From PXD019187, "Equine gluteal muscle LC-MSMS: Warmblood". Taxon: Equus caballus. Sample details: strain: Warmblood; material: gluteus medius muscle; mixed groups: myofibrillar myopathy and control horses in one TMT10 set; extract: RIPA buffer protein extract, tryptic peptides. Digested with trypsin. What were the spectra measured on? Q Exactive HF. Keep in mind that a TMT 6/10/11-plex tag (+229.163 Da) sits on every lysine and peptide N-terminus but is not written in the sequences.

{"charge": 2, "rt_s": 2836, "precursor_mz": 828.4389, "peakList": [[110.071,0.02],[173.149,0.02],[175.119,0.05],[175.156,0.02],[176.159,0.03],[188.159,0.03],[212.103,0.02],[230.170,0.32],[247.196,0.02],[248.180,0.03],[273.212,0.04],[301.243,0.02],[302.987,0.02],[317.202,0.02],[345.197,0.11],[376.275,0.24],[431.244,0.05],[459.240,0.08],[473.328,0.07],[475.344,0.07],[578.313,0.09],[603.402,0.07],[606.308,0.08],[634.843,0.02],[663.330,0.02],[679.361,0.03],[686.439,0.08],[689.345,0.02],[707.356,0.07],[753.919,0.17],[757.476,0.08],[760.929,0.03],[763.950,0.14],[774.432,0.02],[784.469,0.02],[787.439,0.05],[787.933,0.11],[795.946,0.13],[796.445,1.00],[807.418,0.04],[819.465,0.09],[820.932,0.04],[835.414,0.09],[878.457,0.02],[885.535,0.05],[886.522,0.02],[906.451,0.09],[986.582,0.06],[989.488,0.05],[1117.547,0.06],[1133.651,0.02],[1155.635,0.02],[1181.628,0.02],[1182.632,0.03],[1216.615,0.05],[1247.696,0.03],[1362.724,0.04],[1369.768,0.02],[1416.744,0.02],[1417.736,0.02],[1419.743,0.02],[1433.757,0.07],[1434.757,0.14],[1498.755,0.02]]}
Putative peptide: DNFTQAM[+15.9949]QVK
ID confidence: firm
PTMs: oxidation on M7
Molecular formula: C66[13C]8H120N16[15N]2O22S
Mass error: -7.4 ppm
Share of listed intensity explained: 64%
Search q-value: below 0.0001
Order not fixed by the main ion series: none
Explained peaks: y1 (376.275) | y2 (475.344) | y3 (603.402) | b1 (345.197) | b2 (459.240) | b3 (606.308) | b4 (707.356) | b5 (835.414) | b6 (906.451) | y4-CH4SO (686.439) | y5-CH4SO (757.476) | y6-CH4SO (885.535) | y7-CH4SO (986.582) | y8-CH4SO (1133.651) | y9-CH4SO (1247.696) | b4-H2O (689.345) | b7-CH4SO (989.488) | b8-CH4SO (1117.547) | b9-CH4SO (1216.615) | a1 (317.202) | a2 (431.244) | a3 (578.313) | a4 (679.361) | a5 (807.418) | a6 (878.457) | precursor-CH4SO++ (796.445) | cleaved tag (230.170)